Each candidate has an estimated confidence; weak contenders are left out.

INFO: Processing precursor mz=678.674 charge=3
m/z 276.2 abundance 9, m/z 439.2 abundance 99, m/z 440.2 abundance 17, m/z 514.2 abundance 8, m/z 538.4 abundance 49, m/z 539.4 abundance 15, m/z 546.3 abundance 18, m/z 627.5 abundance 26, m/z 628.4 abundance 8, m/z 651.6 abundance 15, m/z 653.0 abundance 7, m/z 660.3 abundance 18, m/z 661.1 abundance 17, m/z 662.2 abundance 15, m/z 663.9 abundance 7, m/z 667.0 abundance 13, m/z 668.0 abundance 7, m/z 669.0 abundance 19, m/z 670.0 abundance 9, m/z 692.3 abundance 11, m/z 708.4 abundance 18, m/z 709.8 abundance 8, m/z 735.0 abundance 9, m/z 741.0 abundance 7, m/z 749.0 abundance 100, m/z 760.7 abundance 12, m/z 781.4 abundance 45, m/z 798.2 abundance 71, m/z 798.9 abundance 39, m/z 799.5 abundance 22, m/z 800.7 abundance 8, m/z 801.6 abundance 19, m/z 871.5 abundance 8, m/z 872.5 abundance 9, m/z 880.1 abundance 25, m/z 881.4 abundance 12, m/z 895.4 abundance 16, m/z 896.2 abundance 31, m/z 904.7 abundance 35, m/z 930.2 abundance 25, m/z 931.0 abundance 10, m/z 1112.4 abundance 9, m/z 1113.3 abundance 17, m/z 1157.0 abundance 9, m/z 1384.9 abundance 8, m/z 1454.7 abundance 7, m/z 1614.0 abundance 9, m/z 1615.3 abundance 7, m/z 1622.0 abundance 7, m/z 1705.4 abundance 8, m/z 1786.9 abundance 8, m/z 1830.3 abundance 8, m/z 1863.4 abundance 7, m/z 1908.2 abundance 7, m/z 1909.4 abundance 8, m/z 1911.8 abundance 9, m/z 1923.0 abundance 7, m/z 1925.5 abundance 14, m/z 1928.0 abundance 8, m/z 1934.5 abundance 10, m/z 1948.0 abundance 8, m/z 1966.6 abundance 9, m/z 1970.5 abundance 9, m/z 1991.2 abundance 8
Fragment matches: b15++ = 749.0; y3 = 439.2; b16++ = 798.2; y4 = 538.4; b8 = 781.4; y17++ = 904.7; y11++ = 627.5; b18++ = 930.2; b17++ = 880.1; y6 = 708.4; y3 isotope = 440.2; y17-H2O++ = 895.4; y5 = 651.6; y4 isotope = 539.4; y14++ = 760.7; b14++ = 692.3; y2 = 276.2; b5 = 514.2; b13++ = 663.9
Potential peptides: {"LIN(deam)GDPAVTEGEEGLVYTR": "85%"}
Theoretical neutral mass: 2032.9953 Da
Bonds covered: 9 of 18
Protein: Uncharacterized protein (A0A516EZ42)
Species: Amphora coffeiformis
Measured neutral mass: 2033.000 Da

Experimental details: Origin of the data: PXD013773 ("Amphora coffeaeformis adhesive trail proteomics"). Sample source (organism): Amphora coffeiformis. The study identifies the proteins of the adhesive trails secreted by the gliding fouling diatom Amphora coffeaeformis. Adhesive material was analysed crude or as a gel-filtration-purified high-molecular-weight (HMW) component, either native or deglycosylated with anhydrous HF, by GeLC-MS/MS, with each gel lane cut into slices. The sample: material: adhesive trail material. For digestion, trypsin was used. Fragments were measured at unit resolution, so match them within 0.5 m/z.